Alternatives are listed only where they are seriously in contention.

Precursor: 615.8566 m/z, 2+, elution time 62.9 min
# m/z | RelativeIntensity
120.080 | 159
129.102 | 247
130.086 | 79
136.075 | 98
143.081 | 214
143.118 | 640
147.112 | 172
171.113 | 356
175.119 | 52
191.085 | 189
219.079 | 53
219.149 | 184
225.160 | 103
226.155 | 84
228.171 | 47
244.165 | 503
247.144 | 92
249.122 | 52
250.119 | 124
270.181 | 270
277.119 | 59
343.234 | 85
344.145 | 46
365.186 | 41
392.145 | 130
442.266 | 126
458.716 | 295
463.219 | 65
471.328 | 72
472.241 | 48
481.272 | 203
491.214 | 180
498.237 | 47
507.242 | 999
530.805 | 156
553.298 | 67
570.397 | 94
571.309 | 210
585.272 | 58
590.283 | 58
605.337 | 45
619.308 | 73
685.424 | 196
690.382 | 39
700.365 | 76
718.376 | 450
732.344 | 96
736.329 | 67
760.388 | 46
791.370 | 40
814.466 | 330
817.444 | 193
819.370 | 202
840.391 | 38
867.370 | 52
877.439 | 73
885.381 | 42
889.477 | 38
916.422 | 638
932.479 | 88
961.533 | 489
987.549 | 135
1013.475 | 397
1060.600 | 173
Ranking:
#1 GIVFEDVKVPK (99%)
Modified residues: none
Error: -2.7 ppm
Measured neutral mass: 1229.699 Da
Order not fixed by the main ion series: G1-I2
Interpreted peaks: 147.112 is y1; 244.165 is y2; 343.234 is y3; 471.328 is y4; 570.397 is y5; 685.424 is y6; 814.466 is y7; 961.533 is y8; 481.272 is y8²⁺; 1060.600 is y9; 530.805 is y9²⁺; 171.113 is b2; 270.181 is b3; 760.388 is b7; 987.549 is b9; 129.102 is y1-H2O; 130.086 is y1-NH3; 226.155 is y2-H2O; 143.118 is a2; 344.145 is internal EDV; 392.145 is internal FED; 442.266 is internal DVKV; 472.241 is internal EDVK; 491.214 is internal VFED; 120.080 is Imm-F
Looks chimeric with: SMPPSFGYSMK [z=2] - 219.079 is b2; 365.186 is y3; 585.272 is y5; 819.370 is y7; 867.370 is b8; 916.422 is y8; 1013.475 is y9

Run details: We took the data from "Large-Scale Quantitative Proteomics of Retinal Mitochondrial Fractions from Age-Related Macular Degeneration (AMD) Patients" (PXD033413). The specimen is from Homo sapiens. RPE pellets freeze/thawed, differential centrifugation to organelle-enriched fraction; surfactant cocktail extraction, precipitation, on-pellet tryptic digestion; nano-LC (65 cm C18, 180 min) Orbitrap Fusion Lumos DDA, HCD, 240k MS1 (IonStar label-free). The sample: material: retinal pigment epithelium, organelle-enriched fraction; clinical group: early AMD (Minnesota Grading System stage 2). Proteolysis was carried out with trypsin. Instrument | Orbitrap Fusion Lumos.